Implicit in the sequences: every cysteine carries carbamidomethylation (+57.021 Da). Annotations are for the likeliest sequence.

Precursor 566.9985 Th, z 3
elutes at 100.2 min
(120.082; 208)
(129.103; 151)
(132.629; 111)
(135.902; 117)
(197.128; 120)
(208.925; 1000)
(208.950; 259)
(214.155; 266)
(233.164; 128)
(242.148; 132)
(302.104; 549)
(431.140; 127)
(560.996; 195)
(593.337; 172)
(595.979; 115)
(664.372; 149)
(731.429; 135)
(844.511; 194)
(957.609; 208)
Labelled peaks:
* 731.429 = y6
* 844.511 = y7
* 957.609 = y8
* 242.148 = b2
* 129.103 = y1-H2O
* 664.372 = y11-NH3^2
* 593.337 = b5-H2O
* 214.155 = a2
* 560.996 = prec-H2O^3
Sequence: QILQQMILDKVLEK
Match probability: 90%
Elemental formula: C76H135N19O22S
Monoisotopic mass: 1697.9750 Da
Precursor error: -0.8 ppm
Explained intensity: 37%
Bond coverage: 4 of 13
Protein: Foldase protein PrsA (prsA, A0A3S6QQ58)
Residues: 49-62
Organism: Liquorilactobacillus hordei

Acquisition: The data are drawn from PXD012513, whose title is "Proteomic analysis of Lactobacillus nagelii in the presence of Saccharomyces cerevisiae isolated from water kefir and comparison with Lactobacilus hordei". Sample conditions: organism: Liquorilactobacillus hordei; strain: TMW 1.1822; material: whole culture cells; treatment: none (single culture); time: 10 hour; medium: water kefir medium. Digest: trypsin. The spectra come from Q Exactive HF, and fragmentation was by HCD.